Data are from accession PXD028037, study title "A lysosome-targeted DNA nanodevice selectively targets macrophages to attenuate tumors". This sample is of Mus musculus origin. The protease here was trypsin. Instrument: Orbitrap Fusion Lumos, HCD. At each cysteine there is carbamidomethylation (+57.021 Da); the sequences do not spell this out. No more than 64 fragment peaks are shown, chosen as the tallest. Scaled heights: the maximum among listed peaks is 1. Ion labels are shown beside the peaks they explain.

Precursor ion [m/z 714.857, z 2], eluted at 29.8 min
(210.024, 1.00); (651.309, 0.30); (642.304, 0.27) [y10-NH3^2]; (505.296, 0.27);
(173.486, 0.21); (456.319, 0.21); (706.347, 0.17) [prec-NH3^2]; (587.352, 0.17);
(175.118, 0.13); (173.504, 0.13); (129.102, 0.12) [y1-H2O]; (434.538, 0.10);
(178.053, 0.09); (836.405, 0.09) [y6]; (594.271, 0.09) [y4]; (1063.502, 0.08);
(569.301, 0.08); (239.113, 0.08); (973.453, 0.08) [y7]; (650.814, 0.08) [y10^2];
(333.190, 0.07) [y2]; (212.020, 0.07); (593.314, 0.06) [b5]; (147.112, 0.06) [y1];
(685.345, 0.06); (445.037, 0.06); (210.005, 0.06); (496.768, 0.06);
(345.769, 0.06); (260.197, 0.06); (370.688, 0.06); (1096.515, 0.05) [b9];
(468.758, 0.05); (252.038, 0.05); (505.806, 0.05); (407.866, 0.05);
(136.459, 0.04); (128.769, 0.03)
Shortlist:
* KAQQHIETCWK (confident, 99%)
Modifications: only the fixed ones; Calculated monoisotopic mass: 1427.6980 Da; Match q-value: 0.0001; Source protein: Formin-binding protein 1 (Fnbp1, Q80TY0); Protein's organism: Mus musculus